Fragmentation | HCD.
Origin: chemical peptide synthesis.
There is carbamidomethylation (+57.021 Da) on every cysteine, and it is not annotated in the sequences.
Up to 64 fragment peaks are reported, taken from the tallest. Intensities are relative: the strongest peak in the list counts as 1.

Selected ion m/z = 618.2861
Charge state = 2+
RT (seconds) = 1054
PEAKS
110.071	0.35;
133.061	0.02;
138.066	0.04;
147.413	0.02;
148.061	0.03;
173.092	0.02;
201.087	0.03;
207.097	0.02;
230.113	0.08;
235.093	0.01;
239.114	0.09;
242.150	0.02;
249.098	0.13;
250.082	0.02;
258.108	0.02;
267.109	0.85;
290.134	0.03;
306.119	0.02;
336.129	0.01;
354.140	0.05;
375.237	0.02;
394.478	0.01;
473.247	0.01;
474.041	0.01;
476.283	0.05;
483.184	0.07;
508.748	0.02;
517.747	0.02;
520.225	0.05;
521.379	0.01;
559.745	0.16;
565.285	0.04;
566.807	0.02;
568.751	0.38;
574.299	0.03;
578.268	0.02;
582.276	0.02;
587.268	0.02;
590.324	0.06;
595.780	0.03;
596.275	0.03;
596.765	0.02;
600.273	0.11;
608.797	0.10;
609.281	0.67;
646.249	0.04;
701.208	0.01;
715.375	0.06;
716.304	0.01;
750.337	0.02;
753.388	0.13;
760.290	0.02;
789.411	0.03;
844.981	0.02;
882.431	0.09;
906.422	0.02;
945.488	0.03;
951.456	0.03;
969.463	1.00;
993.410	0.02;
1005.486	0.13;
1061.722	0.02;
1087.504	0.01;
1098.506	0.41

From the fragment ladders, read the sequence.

With m/z 618.2861 and charge 2+, the precursor has a neutral mass of 1234.558 Da.

From the C-terminus, the y series, with water plus one proton (19.018) as its origin:
y? 375.237: +356.219 = a gap (residues unknown)
y? 476.283: +101.046 = T
y? 590.324: +114.041 = N
y? 753.388: +163.064 = Y
y? 882.431: +129.043 = E
y? 969.463: +87.032 = S
y? 1098.506: +129.043 = E
From: last y ion; to: whole peptide (MH+); difference: 137.06 = H

b ions read from the N-terminal end; the starting point is a proton (1.007):
b2 267.109: +266.102 = a gap that fits E + H (order open)
b3 354.140: +87.031 = S
b4 483.184: +129.044 = E
b5 646.249: +163.065 = Y
b6 760.290: +114.041 = N

That gives HESEYNT(356.219 Da); these steps do not settle the rest.

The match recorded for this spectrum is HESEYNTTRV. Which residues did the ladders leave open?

TRV accounts for the 356.219 gap (calc. 356.217).
The peptide's calculated mass is 1234.558 Da.

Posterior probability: 0.99
What each peak is:
  110.071 imm(H)
  239.114 a2
  249.098 b2-H2O
  267.109 b2
  336.129 b3-H2O
  354.140 b3
  375.237 y3
  473.247 NTTR internal
  476.283 y4
  483.184 b4
  559.745 b9^2+
  590.324 y5
  609.281 parent-H2O^2+
  646.249 b5
  753.388 y6
  760.290 b6
  882.431 y7
  951.456 y8-H2O
  969.463 y8
  1098.506 y9